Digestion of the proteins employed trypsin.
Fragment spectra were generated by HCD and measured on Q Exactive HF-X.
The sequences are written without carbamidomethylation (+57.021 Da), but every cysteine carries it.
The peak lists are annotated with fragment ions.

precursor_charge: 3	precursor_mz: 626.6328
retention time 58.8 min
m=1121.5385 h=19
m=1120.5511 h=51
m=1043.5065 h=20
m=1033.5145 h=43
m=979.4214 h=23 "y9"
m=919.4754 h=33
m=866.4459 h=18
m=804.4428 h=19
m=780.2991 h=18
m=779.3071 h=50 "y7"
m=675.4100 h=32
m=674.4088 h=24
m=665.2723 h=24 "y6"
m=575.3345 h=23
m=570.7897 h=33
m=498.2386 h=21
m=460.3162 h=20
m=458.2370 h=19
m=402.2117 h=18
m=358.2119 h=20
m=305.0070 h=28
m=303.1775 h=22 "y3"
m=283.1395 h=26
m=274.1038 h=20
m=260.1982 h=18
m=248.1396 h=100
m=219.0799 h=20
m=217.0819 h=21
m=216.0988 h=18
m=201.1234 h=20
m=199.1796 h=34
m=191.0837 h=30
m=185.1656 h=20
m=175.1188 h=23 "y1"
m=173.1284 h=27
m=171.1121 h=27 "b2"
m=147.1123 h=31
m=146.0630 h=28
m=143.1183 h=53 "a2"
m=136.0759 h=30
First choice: AVIGEPNAFTVNCSDAGR
Conf.: high
Other candidates: none close
Mods: only the fixed ones | Chemical formula: C78H124N24O28S | Theoretical neutral mass: 1876.8738 Da | Bonds covered: 6 of 17 | Measured neutral mass: 1876.877 Da | Order taken from the database: A1-V2, I3-F9, T10-V11, C13-D15, A16-G17